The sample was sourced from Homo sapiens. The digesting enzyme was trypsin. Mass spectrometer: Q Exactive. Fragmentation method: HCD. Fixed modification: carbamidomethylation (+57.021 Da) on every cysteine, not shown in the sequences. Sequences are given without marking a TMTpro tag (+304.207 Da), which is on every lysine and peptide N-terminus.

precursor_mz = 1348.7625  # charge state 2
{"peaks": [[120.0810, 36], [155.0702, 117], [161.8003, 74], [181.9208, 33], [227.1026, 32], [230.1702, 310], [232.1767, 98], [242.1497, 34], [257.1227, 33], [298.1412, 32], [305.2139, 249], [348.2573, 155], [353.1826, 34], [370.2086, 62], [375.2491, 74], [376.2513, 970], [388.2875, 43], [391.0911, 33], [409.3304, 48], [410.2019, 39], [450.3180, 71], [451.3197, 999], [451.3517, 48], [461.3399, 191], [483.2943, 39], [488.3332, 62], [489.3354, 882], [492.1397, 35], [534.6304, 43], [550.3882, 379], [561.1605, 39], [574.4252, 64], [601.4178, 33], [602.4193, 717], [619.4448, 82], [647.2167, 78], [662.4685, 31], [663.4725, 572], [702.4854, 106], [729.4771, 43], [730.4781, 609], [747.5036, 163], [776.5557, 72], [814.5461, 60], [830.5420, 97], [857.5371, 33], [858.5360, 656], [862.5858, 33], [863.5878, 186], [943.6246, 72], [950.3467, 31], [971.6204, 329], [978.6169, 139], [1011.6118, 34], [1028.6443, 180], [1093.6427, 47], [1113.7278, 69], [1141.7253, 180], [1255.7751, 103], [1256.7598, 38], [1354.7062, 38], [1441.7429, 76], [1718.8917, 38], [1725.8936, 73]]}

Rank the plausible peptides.
AILQQLGLNSTCDDSILVK (near certain, 99%)

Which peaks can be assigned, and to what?
- int(LQ), 242.1497
- int(QQ), 257.1227
- intact tag, 305.2139
- a1+, 348.2573
- int(LQQ), 370.2086
- b1+, 376.2513
- int(CDD), 391.0911
- y1+, 451.3197
- a2+, 461.3399
- int(ILQQ), 483.2943
- b2+, 489.3354
- int(TCDD), 492.1397
- y2+, 550.3882
- a3+, 574.4252
- b3+, 602.4193
- y3+, 663.4725
- a4+, 702.4854
- b4+, 730.4781
- y4+, 776.5557
- a5+, 830.5420
- b5+, 858.5360
- y5+, 863.5878
- a6+, 943.6246
- b6+, 971.6204
- y6+, 978.6169
- b7-NH3+, 1011.6118
- b7+, 1028.6443
- y7+, 1093.6427
- a8+, 1113.7278
- b8+, 1141.7253
- b9+, 1255.7751
- y10+, 1441.7429
- b13+, 1718.8917
- y13+, 1725.8936

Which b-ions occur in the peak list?
b1, b2, b3, b4, b5, b6, b7, b8, b9 and b13.

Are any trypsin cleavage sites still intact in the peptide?
The peptide contains none.